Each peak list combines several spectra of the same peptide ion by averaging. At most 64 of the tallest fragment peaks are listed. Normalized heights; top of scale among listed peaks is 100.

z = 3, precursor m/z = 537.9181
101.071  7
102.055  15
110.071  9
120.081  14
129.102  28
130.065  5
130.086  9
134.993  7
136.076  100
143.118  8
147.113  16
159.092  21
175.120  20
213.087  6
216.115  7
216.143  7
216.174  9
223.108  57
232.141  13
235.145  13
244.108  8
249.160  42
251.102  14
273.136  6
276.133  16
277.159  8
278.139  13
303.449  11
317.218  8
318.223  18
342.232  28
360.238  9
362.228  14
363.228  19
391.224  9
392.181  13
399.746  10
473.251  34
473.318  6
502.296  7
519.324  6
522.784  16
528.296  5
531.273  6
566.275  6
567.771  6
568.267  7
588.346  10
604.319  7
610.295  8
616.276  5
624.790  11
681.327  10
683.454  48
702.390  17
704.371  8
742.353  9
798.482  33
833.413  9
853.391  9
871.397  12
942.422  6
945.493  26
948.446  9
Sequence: SYLNWN[Deamidated]ETENKGR - 0.90
Modified residues: deamidation on N6
Elemental formula: C69H102N20O25
Explained intensity: 36%
Bond coverage: 9 of 12
Residues the ladder does not order: S1-Y2, T8-N10
Ion assignments:
101.071  7 unknown
102.055  15 E immonium
110.071  9 unknown
120.081  14 unknown
129.102  28 unknown
130.065  5 unknown
130.086  9 unknown
134.993  7 unknown
136.076  100 Y immonium
143.118  8 unknown
147.113  16 unknown
159.092  21 W immonium
175.120  20 y1
213.087  6 unknown
216.115  7 unknown
216.143  7 unknown
216.174  9 unknown
223.108  57 a2
232.141  13 y2
235.145  13 unknown
244.108  8 unknown
249.160  42 unknown
251.102  14 b2
273.136  6 unknown
276.133  16 unknown
277.159  8 unknown
278.139  13 unknown
303.449  11 unknown
317.218  8 unknown
318.223  18 unknown
342.232  28 y3-H2O
360.238  9 y3
362.228  14 unknown
363.228  19 unknown
391.224  9 unknown
392.181  13 unknown
399.746  10 unknown
473.251  34 unknown
473.318  6 unknown
502.296  7 unknown
519.324  6 unknown
522.784  16 unknown
528.296  5 unknown
531.273  6 unknown
566.275  6 unknown
567.771  6 y9++
568.267  7 y9++ 13C
588.346  10 unknown
604.319  7 unknown
610.295  8 unknown
616.276  5 y10-NH3++
624.790  11 y10++
681.327  10 y11++
683.454  48 unknown
702.390  17 unknown
704.371  8 y6
742.353  9 unknown
798.482  33 unknown
833.413  9 y7
853.391  9 unknown
871.397  12 unknown
942.422  6 unknown
945.493  26 unknown
948.446  9 y8

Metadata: Organism: Escherichia coli. Peptide fragmentation: HCD.